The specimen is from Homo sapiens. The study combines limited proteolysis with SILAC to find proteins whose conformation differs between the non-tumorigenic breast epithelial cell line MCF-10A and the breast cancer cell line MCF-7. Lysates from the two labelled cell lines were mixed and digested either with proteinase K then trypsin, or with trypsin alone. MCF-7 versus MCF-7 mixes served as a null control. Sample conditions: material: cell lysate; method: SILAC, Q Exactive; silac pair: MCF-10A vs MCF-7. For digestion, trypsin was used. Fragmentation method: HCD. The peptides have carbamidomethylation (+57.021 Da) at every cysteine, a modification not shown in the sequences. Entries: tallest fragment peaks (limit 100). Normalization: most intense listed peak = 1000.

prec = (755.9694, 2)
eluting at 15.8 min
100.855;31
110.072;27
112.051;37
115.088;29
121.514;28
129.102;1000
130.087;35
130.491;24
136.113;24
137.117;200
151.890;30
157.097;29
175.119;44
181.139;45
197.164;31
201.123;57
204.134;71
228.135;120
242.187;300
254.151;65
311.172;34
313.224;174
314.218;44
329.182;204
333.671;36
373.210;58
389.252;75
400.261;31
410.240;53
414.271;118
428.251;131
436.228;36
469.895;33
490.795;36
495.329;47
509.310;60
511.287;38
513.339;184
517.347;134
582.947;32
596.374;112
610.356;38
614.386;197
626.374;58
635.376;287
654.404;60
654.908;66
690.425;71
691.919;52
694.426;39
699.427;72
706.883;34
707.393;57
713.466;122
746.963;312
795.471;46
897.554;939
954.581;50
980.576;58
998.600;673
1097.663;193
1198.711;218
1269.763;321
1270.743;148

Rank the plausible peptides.
LKATVTPSPVKGKGK - very high, 99%

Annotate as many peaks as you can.
129.102 y1-H2O, 130.087 y1-NH3, 201.123 int(TV), 204.134 y2, 242.187 b2, 313.224 b3, 314.218 y3-H2O, 373.210 int(ATVT), 389.252 y4, 414.271 b4, 490.795 y10-H2O 2+, 495.329 b5-H2O, 509.310 int(PSPVK), 513.339 b5, 517.347 y5, 596.374 b6-H2O, 614.386 b6, 626.374 y13-H2O 2+, 635.376 y13 2+, 654.404 b13 2+, 654.908 b13 2+ isotope, 690.425 y14-H2O 2+, 699.427 y14 2+, 713.466 y7, 746.963 precursor-H2O 2+, 897.554 y9, 980.576 y10-H2O, 998.600 y10, 1097.663 y11, 1198.711 y12, 1269.763 y13

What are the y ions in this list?
y2, y4, y5, y7, y9, y10, y11, y12, y13 and y14.